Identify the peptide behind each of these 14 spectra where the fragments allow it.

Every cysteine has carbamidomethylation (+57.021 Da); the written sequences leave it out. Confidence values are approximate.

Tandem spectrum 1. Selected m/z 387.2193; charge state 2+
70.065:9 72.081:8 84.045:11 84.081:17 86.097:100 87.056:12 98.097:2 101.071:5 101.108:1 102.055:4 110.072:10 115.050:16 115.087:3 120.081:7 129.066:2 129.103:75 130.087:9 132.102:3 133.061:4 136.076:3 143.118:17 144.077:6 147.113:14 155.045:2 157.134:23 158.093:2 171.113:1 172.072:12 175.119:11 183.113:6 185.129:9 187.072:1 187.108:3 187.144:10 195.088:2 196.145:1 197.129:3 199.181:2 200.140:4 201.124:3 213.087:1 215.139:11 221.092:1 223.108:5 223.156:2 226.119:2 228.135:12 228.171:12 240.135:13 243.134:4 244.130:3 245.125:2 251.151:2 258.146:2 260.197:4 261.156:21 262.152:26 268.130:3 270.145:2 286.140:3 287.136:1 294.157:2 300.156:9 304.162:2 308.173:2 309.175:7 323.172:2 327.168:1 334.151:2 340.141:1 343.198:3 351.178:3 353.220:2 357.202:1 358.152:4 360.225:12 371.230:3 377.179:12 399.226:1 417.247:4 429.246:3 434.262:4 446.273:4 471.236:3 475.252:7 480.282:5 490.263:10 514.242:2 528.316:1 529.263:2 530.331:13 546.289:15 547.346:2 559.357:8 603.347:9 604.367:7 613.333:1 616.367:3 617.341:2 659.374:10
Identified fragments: 72.08: immonium V, 84.05: immonium E-18, 84.08: immonium K-17, 86.10: immonium L/I, 87.06: immonium N, 101.11: immonium K, 102.06: immonium E, 129.10: y1-18, 130.09: y1-17, 147.11: y1, 244.13: y2-17, 261.16: y2, 300.16: internal-ELG, 343.20: y3-17, 360.23: y3, 399.23: internal-ELGV, 417.25: y4, 530.33: y5, 659.37: y6
Candidate sequences:
1. [Acetyl]-AELGVNK selected as M+1 [0.90]

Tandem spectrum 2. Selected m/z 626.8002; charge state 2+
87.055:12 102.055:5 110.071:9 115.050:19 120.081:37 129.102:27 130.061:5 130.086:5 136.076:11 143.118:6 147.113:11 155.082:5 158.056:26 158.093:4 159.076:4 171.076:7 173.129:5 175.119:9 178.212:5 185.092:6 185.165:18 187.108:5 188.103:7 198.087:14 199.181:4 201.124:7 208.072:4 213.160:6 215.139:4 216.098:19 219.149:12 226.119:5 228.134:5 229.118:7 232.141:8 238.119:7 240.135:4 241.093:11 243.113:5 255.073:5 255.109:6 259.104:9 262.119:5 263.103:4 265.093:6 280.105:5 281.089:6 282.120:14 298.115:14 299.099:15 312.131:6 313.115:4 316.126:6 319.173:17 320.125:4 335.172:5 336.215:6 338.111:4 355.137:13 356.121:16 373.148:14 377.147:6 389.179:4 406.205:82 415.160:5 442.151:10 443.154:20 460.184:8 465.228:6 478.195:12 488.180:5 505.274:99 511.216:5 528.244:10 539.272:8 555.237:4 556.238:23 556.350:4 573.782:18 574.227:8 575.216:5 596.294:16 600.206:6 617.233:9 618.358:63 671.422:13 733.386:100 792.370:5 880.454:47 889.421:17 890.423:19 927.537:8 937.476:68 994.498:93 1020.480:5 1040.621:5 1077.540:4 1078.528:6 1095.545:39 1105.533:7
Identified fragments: 87.06: internal-GG-28, 115.05: internal-GG, 120.08: immonium F, 158.09: y1-17, 159.08: internal-TG, 175.12: y1, 185.17: internal-IV-28, 187.11: internal-VS, 198.09: internal-TGG-18, 201.12: internal-DI-28, 213.16: internal-IV, 216.10: internal-TGG, 229.12: internal-DI, 232.14: y2, 262.12: internal-GGF, 263.10: internal-FD, 319.17: y3, 320.13: internal-GFD, 377.15: internal-GGFD, 389.18: y4-17, 406.21: y4, 505.27: y5, 539.27: y11-18^2+, 618.36: y6, 733.39: y7, 880.45: y8, 937.48: y9, 994.50: y10, 1077.54: y11-18, 1078.53: y11-17, 1095.55: y11
Candidate sequences:
1. [Acetyl]-N[Deamidated]TGGFDIVSSGR [0.80]
2. [Acetyl]-NTGGFDIVSSGR selected as M+1 [0.10]
The 1 Da shift has two readings: isotope or deamidation.

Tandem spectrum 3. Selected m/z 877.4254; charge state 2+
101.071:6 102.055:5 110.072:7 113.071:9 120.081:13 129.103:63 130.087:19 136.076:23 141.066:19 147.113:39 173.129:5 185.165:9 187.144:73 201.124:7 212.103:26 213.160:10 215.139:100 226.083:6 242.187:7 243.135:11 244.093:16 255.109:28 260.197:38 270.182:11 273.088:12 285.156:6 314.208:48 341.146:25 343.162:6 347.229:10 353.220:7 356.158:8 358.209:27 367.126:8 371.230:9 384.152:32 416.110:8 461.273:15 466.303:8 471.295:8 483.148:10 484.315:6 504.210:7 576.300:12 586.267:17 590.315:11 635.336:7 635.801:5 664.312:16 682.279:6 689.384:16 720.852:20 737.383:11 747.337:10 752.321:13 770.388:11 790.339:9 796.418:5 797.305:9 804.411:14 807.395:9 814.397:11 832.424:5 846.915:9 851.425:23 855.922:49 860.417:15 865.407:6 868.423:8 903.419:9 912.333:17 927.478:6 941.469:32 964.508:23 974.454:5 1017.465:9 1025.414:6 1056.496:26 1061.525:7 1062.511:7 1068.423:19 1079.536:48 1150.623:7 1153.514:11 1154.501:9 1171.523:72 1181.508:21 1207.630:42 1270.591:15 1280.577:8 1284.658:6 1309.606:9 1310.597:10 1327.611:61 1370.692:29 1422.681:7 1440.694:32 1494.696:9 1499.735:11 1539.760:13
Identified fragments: 102.06: immonium E, 120.08: immonium F, 129.10: y1-18, 130.09: y1-17, 136.08: immonium Y, 147.11: y1, 242.19: y2-18, 260.20: y2, 343.16: internal-DIN, 347.23: y3, 461.27: y4, 590.32: y5, 737.38: y6, 790.34: b6, 851.43: y7, 868.42: parent-18^2+, 903.42: b7, 964.51: y8, 1017.47: b8, 1061.53: y9-18, 1062.51: y9-17, 1079.54: y9, 1207.63: y10, 1370.69: y11, 1499.74: y12
Candidate sequences:
1. [Acetyl]-PN[Deamidated]EYKDINFENSIK [0.70]
2. [Acetyl]-PNEYKDINFENSIK selected as M+1 [0.20]
The 1 Da shift has two readings: isotope or deamidation.

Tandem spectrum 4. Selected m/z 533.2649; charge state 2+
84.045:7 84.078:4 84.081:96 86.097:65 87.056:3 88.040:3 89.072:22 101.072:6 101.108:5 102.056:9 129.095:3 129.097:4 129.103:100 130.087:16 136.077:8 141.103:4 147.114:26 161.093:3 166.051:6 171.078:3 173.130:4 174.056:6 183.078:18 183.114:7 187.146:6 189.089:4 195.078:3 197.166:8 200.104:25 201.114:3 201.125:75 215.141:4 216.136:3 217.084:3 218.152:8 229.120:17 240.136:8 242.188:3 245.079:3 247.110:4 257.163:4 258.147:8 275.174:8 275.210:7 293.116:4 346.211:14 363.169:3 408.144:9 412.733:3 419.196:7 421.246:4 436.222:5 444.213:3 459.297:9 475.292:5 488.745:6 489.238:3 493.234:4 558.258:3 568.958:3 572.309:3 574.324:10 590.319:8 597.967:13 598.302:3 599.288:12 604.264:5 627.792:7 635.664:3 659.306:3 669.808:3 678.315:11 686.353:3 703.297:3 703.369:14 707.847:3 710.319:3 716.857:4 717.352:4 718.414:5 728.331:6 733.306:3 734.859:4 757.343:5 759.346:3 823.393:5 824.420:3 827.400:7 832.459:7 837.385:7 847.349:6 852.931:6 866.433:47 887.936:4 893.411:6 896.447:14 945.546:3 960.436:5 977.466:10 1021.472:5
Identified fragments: no assignments
Candidate sequences: unidentified

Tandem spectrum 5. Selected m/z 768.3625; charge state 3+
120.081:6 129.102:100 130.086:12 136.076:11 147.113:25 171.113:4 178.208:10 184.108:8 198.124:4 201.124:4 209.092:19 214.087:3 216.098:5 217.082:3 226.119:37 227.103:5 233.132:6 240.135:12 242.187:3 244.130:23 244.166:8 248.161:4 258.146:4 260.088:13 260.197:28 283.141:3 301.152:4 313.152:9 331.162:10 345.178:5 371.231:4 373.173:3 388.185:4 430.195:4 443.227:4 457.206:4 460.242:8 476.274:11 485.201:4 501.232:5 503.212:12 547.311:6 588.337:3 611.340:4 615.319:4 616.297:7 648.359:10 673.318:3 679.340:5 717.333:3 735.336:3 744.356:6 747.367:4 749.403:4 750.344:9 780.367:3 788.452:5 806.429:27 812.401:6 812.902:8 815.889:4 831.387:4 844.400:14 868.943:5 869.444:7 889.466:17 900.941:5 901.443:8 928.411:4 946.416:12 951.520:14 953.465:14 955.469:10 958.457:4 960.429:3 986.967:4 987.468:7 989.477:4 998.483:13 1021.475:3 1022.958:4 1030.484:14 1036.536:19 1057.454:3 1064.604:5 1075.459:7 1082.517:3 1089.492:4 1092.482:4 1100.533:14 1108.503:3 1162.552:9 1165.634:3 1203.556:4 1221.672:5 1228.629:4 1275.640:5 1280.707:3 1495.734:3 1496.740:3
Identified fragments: 120.08: immonium F, 129.10: y1-18, 130.09: y1-17, 147.11: y1, 171.11: internal-LG, 216.10: internal-GAS, 217.08: internal-SE, 226.12: b2-18, 227.10: b2-17, 240.14: internal-EK-18, 242.19: y2-18, 244.13: b2, 258.15: internal-EK, 260.09: internal-SGD, 260.20: y2, 313.15: b3-18, 331.16: b3, 371.23: y3-18, 373.17: internal-DEK, 388.19: b4, 476.27: y4, 485.20: b5-18, 503.21: b5, 547.31: y5, 616.30: b6, 648.36: y6, 673.32: b7, 679.34: y12^2+, 744.36: b8, 749.40: y7, 780.37: y14^2+, 806.43: y8, 812.40: y16-64^2+, 812.90: y16-64^2+ M+1, 815.89: y15^2+, 831.39: b9, 844.40: y16^2+, 868.94: y17-64^2+, 869.44: y17-64^2+ M+1, 889.47: y9-64, 900.94: y17^2+, 901.44: y17^2+ M+1, 928.41: b10-18, 946.42: b10, 953.47: y9, 958.46: y18^2+, 986.97: y19^2+, 987.47: y19^2+ M+1, 998.48: y20-64^2+, 1021.48: y20-18^2+, 1030.48: y20^2+, 1036.54: y10-64, 1057.45: b11-18, 1075.46: b11, 1082.52: y10-18, 1100.53: y10, 1203.56: b12, 1228.63: y11, 1495.73: y14-64, 1496.74: y14-64 M+1
Candidate sequences:
1. DKSGDLGASDEKFM[Oxidation]GTTASELK [0.99]

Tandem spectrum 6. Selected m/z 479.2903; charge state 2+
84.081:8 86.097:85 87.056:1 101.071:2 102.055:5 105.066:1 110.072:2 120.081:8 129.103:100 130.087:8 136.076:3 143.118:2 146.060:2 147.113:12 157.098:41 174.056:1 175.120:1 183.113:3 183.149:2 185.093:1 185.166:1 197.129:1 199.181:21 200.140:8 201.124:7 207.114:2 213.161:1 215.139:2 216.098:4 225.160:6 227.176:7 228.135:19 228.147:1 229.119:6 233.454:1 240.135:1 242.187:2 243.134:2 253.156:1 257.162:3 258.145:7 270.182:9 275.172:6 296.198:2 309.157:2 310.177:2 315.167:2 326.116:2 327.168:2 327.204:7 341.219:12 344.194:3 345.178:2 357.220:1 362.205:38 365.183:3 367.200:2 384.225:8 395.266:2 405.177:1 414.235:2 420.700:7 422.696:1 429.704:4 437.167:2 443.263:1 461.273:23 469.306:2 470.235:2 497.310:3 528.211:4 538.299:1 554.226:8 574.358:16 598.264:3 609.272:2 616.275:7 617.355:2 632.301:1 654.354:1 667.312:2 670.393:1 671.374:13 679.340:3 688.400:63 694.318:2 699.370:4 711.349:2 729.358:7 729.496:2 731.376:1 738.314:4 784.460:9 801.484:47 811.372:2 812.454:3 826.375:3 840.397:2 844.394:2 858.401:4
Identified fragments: 84.08: immonium K-17, 86.10: immonium L/I, 87.06: immonium N, 101.07: immonium Q, 129.10: y1-18, 130.09: y1-17, 147.11: y1, 185.17: internal-LV-28, 200.14: internal-IN-28, 213.16: internal-LV, 216.10: internal-SQ, 228.14: internal-IN, 257.16: y2-18, 258.15: y2-17, 275.17: y2, 315.17: internal-VSQ, 327.20: internal-NLV, 341.22: internal-INL, 344.19: y3-18, 345.18: y3-17, 362.21: y3, 414.24: internal-NLVS, 443.26: y4-18, 461.27: y4, 574.36: y5, 670.39: y6-18, 671.37: y6-17, 688.40: y6, 784.46: y7-17, 801.48: y7
Candidate sequences:
1. [Acetyl]-IINLVSQK selected as M+1 [0.90]

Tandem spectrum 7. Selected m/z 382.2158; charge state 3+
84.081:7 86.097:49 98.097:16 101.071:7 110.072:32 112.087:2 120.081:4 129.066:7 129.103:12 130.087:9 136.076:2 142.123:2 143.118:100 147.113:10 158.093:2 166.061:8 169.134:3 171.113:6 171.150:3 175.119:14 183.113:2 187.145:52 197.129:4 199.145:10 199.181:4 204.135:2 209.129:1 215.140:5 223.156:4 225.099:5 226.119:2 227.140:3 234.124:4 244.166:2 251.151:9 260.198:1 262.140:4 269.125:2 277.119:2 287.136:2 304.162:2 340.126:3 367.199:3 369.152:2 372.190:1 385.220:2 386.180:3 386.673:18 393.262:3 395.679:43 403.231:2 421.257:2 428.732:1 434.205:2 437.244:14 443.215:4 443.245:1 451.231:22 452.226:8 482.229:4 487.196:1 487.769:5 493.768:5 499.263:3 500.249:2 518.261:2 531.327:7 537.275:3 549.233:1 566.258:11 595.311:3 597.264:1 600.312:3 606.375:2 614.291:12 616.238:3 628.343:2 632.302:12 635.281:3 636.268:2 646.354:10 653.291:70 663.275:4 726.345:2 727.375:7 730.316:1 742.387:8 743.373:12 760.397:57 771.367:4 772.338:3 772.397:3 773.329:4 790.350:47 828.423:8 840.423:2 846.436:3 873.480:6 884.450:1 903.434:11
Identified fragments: 84.08: immonium K-17, 86.10: immonium L/I, 101.07: immonium Q, 129.10: y1-18, 130.09: y1-17, 143.12: a1, 147.11: y1, 171.11: b1, 244.17: a2, 372.19: y3-17, 428.73: y7-17^2+, 437.24: y7^2+, 487.77: y8^2+, 500.25: internal-EKNQ, 646.35: y5, 742.39: y6-18, 743.37: y6-17, 760.40: y6, 873.48: y7
Candidate sequences:
1. [Acetyl]-KTINEKNQK [0.95]

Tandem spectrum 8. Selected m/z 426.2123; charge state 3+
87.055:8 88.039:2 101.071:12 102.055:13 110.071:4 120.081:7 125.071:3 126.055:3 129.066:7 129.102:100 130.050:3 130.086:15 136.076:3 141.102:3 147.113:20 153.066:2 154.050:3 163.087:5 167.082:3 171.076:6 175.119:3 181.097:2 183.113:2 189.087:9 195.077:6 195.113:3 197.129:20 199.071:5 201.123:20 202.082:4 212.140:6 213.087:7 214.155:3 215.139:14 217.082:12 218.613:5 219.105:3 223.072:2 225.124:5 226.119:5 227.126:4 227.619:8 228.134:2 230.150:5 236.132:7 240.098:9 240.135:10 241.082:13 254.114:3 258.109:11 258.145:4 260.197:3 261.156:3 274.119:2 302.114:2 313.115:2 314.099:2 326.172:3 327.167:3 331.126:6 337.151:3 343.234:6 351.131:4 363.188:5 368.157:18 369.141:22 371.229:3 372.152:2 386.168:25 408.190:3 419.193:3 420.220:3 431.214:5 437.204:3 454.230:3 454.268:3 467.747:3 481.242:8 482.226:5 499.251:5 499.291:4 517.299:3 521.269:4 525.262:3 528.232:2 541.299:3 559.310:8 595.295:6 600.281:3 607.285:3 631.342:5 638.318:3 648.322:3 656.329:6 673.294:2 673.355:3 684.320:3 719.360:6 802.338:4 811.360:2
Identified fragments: no assignments
Candidate sequences: unknown

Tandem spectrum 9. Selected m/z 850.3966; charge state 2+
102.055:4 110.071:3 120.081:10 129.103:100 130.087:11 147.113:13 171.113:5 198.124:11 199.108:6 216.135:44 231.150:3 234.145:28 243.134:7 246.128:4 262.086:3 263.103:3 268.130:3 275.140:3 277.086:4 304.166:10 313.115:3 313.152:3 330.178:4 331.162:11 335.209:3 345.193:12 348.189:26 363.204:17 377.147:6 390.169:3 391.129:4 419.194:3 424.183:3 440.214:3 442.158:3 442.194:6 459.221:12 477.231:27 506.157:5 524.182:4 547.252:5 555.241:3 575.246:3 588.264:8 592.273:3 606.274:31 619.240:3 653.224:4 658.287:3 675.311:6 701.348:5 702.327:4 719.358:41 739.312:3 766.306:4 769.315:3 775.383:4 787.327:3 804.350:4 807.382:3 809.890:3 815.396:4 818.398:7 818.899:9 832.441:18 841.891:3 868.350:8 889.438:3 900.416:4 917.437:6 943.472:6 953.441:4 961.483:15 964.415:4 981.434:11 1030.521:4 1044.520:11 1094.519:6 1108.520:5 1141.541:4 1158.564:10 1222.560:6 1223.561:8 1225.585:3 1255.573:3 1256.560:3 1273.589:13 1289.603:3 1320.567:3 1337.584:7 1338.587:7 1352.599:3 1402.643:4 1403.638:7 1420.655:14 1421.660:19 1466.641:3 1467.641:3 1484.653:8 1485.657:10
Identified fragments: 102.06: immonium E, 120.08: immonium F, 129.10: y1-18, 130.09: y1-17, 147.11: y1, 198.12: b2-18, 199.11: b2-17, 216.14: b2, 234.15: y2, 243.13: internal-EI, 262.09: internal-NM[Oxidation], 263.10: internal-FD, 277.09: internal-M[Oxidation]E, 330.18: y3-18, 331.16: y3-17, 335.21: a3, 345.19: b3-18, 348.19: y3, 363.20: b3, 377.15: internal-FDN, 390.17: internal-M[Oxidation]EI, 391.13: internal-NM[Oxidation]E, 459.22: y4-18, 477.23: y4, 506.16: internal-DNM[Oxidation]E, 524.18: internal-FDNM[Oxidation], 575.25: b5-17, 588.26: y5-18, 592.27: b5, 606.27: y5, 675.31: b6-64, 701.35: y6-18, 702.33: y6-17, 719.36: y6, 739.31: b6, 804.35: b7-64, 818.40: parent-64^2+, 818.90: parent-64^2+ M+1, 832.44: y7, 841.89: parent-17^2+, 868.35: b7, 917.44: b8-64, 943.47: y8-18, 953.44: a8, 961.48: y8, 964.42: b8-17, 981.43: b8, 1030.52: b9-64, 1044.52: y9-64, 1094.52: b9, 1108.52: y9, 1158.56: y10-64, 1222.56: y10, 1223.56: b10, 1273.59: y11-64, 1320.57: y11-17, 1337.58: y11, 1338.59: y11 M+1, 1352.60: b11, 1402.64: b12-64, 1420.66: y12-64, 1421.66: y12-64 M+1, 1466.64: b12, 1467.64: y12-17, 1484.65: y12, 1485.66: y12 M+1
Candidate sequences:
1. SKFDNM[Oxidation]EILEENSK [0.99]

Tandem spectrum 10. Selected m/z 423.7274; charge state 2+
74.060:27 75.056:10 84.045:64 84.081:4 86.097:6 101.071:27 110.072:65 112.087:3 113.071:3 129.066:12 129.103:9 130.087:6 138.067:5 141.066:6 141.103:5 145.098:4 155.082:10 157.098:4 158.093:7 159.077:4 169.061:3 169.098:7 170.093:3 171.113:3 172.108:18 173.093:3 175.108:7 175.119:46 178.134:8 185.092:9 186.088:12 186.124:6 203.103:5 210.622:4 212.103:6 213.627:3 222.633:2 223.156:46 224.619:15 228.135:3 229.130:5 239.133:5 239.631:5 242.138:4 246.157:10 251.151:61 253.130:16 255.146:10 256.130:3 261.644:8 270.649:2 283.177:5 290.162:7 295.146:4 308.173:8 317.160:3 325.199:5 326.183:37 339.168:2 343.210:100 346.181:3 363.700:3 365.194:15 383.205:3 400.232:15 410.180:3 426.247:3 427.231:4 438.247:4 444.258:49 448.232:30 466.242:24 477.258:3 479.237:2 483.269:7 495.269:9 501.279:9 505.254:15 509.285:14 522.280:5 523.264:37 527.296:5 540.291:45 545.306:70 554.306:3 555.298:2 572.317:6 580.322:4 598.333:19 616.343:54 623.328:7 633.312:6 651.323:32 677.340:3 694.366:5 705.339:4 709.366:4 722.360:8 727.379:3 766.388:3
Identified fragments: 74.06: immonium T, 84.05: immonium Q-17, 101.07: immonium Q, 112.09: immonium R-17, 158.09: y1-17, 175.12: y1, 213.63: y4-18^2+, 222.63: y4^2+, 229.13: y2-17, 246.16: y2, 325.20: y3-18, 326.18: y3-17, 343.21: y3, 363.70: y7-18^2+, 426.25: y4-18, 427.23: y4-17, 444.26: y4, 527.30: y5-18, 545.31: y5, 598.33: y6-18, 616.34: y6, 727.38: y7-17
Candidate sequences:
1. [Acetyl]-GQATTPAR selected as M+3 [0.99]

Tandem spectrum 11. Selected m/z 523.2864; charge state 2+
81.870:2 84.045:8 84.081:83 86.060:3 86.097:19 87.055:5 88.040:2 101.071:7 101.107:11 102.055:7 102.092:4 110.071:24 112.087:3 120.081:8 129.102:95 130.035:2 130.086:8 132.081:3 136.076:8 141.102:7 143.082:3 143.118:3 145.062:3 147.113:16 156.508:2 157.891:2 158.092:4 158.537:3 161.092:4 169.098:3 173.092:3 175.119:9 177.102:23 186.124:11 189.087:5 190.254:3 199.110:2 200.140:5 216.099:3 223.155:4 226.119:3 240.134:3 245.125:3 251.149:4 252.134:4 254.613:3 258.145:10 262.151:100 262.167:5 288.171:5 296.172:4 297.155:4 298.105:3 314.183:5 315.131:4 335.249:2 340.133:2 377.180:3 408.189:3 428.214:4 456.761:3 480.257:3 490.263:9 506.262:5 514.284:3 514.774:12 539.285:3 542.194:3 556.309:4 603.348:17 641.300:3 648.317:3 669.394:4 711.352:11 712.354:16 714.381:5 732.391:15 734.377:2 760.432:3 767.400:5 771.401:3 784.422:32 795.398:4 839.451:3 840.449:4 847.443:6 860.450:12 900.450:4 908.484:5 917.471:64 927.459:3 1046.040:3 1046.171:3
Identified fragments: 84.05: immonium E-18, 84.08: immonium K-17, 86.10: immonium L/I, 101.07: immonium Q, 101.11: a1, 102.06: immonium E, 112.09: immonium R-17, 158.09: y1-17, 169.10: b2-17, 175.12: y1, 186.12: b2, 245.13: y2-17, 262.15: y2, 296.17: b3-18, 297.16: b3-17, 314.18: b3, 315.13: internal-GQE, 377.18: y3, 428.21: internal-GQEL, 490.26: y4, 514.28: parent-18^2+, 514.77: parent-17^2+, 539.29: b5-17, 556.31: b5, 603.35: y5, 669.39: b6, 714.38: y6-18, 732.39: y6, 767.40: b7-17, 784.42: b7, 860.45: y7, 900.45: y8-17, 917.47: y8
Candidate sequences:
1. KGQELIN[Deamidated]SR [0.99]

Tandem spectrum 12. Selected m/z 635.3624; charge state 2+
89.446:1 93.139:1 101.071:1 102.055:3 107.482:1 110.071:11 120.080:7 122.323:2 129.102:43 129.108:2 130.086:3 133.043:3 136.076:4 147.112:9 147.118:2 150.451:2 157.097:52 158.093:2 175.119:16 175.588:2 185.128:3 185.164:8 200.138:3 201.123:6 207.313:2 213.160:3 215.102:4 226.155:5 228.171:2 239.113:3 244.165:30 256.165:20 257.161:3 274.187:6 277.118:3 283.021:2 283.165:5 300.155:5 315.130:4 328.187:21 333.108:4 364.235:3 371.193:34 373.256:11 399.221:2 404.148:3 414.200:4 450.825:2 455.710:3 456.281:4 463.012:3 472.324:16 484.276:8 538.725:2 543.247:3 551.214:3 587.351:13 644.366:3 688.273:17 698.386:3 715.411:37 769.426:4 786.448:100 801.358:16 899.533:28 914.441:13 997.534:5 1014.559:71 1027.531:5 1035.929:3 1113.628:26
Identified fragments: 101.07: immonium Q, 158.09: y1-17, 175.12: y1, 185.13: internal-IA, 215.10: internal-VD, 257.16: y2-17, 274.19: y2, 300.16: internal-DIA, 315.13: internal-AQD, 328.19: internal-VDI, 373.26: y3, 399.22: internal-VDIA, 414.20: internal-AQDV, 472.32: y4, 587.35: y5, 698.39: y6-17, 715.41: y6, 769.43: y7-17, 786.45: y7, 899.53: y8, 997.53: y9-17, 1014.56: y9, 1113.63: y10
Candidate sequences:
1. [Acetyl]-LVDIAQDVVVR selected as M+1 [0.99]

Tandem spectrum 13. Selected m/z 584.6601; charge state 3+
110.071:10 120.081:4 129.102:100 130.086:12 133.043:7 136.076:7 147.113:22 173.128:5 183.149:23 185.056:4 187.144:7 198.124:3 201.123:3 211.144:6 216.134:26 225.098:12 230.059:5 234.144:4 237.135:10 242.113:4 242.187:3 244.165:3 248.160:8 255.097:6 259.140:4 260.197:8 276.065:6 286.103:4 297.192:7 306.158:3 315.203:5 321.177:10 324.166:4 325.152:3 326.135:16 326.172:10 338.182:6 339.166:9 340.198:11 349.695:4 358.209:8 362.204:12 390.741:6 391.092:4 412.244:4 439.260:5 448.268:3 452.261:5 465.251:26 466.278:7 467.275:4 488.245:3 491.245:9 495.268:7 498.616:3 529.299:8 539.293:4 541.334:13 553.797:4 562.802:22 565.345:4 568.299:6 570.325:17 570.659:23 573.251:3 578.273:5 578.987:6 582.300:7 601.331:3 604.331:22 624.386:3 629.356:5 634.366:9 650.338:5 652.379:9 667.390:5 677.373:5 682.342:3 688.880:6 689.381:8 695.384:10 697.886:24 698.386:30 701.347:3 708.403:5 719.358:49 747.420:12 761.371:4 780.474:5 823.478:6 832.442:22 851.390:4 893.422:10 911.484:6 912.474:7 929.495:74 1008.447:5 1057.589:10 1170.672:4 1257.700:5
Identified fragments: 110.07: immonium H, 129.10: y1-18, 130.09: y1-17, 147.11: y1, 248.16: y2, 306.16: internal-VHS-18, 324.17: internal-VHS, 326.17: internal-PID, 338.18: internal-HSI, 362.20: y3, 439.26: internal-PIDL, 452.26: internal-KVHS, 465.25: y8^2+, 466.28: internal-HSIK, 467.28: internal-HSIK M+1, 491.25: y4, 498.62: y13^3+, 529.30: y9^2+, 568.30: internal-PIDLE, 604.33: y5, 629.36: y11^2+, 682.34: internal-PIDLEN, 688.88: y12-18^2+, 689.38: y12-18^2+ M+1, 697.89: y12^2+, 698.39: y12^2+ M+1, 701.35: y6-18, 719.36: y6, 747.42: y13^2+, 832.44: y7, 911.48: y8-18, 912.47: y8-17, 929.50: y8, 1057.59: y9, 1170.67: y10, 1257.70: y11
Candidate sequences:
1. [Acetyl]-SKVHSIKPIDLENTK selected as M+1 [0.98]

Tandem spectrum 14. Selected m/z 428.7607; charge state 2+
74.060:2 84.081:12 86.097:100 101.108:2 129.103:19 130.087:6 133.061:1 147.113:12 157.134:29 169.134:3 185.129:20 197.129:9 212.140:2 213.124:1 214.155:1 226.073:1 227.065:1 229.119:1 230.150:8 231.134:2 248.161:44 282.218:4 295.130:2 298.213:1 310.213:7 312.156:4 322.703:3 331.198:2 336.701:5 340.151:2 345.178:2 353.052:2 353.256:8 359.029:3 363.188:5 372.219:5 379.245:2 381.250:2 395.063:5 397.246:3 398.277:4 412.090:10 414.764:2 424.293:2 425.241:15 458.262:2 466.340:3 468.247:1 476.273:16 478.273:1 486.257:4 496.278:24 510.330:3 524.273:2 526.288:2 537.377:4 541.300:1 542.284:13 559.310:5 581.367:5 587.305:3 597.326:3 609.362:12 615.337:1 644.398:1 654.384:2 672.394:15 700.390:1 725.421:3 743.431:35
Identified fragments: 74.06: immonium T, 84.08: immonium K-17, 86.10: immonium L/I, 101.11: immonium K, 129.10: y1-18, 130.09: y1-17, 147.11: y1, 229.12: internal-N[Deamidated]L, 230.15: y2-18, 231.13: y2-17, 248.16: y2, 353.26: a3, 381.25: b3, 458.26: y4-18, 476.27: y4, 496.28: b4, 581.37: a5, 609.36: b5
Candidate sequences:
1. [Acetyl]-LPKN[Deamidated]LTK [0.98]

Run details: The origin of the sample is Borreliella burgdorferi.